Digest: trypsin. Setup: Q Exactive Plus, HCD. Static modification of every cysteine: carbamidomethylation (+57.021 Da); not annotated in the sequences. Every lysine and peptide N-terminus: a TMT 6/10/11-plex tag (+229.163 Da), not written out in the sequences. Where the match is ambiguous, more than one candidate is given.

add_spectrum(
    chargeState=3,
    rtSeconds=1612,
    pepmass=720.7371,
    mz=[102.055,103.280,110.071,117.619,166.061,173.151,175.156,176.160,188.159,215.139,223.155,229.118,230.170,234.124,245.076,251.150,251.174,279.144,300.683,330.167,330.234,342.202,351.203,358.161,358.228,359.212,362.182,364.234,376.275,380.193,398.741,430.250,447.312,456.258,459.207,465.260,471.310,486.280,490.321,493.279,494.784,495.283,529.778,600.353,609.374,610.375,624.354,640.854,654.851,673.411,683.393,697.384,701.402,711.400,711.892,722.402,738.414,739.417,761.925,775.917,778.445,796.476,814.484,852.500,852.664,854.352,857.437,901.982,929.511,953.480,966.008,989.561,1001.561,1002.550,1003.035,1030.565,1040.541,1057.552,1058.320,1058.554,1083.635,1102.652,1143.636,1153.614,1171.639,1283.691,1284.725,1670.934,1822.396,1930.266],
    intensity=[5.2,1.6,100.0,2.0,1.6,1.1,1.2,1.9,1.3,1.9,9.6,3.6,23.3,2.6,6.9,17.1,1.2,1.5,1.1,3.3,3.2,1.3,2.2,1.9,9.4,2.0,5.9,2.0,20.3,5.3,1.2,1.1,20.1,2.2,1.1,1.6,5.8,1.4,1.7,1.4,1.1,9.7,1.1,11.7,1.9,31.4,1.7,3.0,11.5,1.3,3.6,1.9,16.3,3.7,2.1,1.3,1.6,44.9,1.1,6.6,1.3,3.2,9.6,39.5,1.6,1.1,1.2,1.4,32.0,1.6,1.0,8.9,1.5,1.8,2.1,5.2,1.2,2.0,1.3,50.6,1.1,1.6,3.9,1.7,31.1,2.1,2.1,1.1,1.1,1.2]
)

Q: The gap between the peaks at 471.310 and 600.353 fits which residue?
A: Observed 129.043, residue mass 129.043, matched to glutamate (E).

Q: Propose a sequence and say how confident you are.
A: QLETIDELHLEYAK - 0.99

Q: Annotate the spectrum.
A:
ion	m/z
imm. E	102.055
imm. H	110.071
internal TI	215.139
internal LH-CO	223.155
internal ID	229.118
tag ion	230.170
internal DE	245.076
internal LH	251.150
internal TID	330.167
a1	330.234
internal IDE	358.161
b1	358.228
internal ELH-H2O	362.182
internal LHL	364.234
y1	376.275
internal ELH	380.193
y2	447.312
internal ETID	459.207
b2	471.310
y6-H2O++	486.280
internal ELHL	493.279
y6++	495.283
b3	600.353
y3	610.375
b9++	654.851
a4	673.411
b4-H2O	683.393
b4	701.402
b10++	711.400
y4	739.417
b11++	775.917
b5-H2O	796.476
b5	814.484
y5	852.500
y13++	901.982
b6	929.511
y6	989.561
a7	1030.565
b7-H2O	1040.541
b7	1058.554
y7	1102.652
a8	1143.636
b8	1171.639

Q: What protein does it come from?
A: Alpha-actinin-4 (ACTN4, Q90734), residues 515 to 528.

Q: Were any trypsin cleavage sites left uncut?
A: Zero missed sites.

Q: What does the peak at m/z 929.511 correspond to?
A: m/z 929.511 = b6; the first 6 residues (QLETID), charge 1+.

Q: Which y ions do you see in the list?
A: y1, y2, y3, y4, y5, y6, y7 and y13.